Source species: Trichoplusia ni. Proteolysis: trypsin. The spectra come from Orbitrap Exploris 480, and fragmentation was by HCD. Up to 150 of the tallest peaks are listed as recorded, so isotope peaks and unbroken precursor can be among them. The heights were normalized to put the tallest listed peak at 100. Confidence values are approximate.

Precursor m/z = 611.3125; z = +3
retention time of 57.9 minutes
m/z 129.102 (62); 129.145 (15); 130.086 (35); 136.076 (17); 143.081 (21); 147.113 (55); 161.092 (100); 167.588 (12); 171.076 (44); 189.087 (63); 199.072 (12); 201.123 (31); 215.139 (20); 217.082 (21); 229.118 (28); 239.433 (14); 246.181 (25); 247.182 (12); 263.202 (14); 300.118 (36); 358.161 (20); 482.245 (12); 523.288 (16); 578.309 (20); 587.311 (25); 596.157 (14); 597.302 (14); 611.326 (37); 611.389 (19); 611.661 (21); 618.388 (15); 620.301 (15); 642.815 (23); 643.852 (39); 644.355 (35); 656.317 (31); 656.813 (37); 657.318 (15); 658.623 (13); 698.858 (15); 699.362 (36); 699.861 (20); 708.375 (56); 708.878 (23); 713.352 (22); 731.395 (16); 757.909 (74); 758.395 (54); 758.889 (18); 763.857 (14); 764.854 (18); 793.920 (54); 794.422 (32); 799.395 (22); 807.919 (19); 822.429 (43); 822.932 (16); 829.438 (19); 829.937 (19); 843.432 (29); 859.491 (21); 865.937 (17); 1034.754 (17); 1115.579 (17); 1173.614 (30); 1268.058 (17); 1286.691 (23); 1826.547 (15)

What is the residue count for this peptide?
Its length is 16 residues.

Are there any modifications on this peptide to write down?
Nope.

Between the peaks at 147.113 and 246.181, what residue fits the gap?
That is a gap of 99.068, so it matches valine (V) (residue mass 99.068).

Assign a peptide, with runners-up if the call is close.
#1 TSEVEIENAKDEIQVK (confidence 99%)

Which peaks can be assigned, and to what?
129.102 (y1-H2O) | 130.086 (y1-NH3) | 147.113 (y1) | 161.092 (a2) | 171.076 (b2-H2O) | 189.087 (b2) | 199.072 (internal SE-H2O) | 201.123 (internal EV-CO) | 217.082 (internal SE) | 229.118 (internal EV) | 246.181 (y2) | 300.118 (b3-H2O) | 358.161 (internal EVE) | 578.309 (y10-H2O(2+)) | 587.311 (y10(2+)) | 643.852 (y11(2+)) | 644.355 (y11(2+) 13C) | 699.362 (y12-H2O(2+)) | 699.861 (y12-H2O(2+) 13C) | 708.375 (y12(2+)) | 708.878 (y12(2+) 13C) | 731.395 (y6) | 757.909 (y13(2+)) | 822.429 (y14(2+)) | 822.932 (y14(2+) 13C) | 859.491 (y7) | 865.937 (y15(2+)) | 1173.614 (y10) | 1286.691 (y11)

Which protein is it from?
Protein ELYS isoform X1 (LOC113497343, A0A7E5VWF4), residues 2013 to 2028.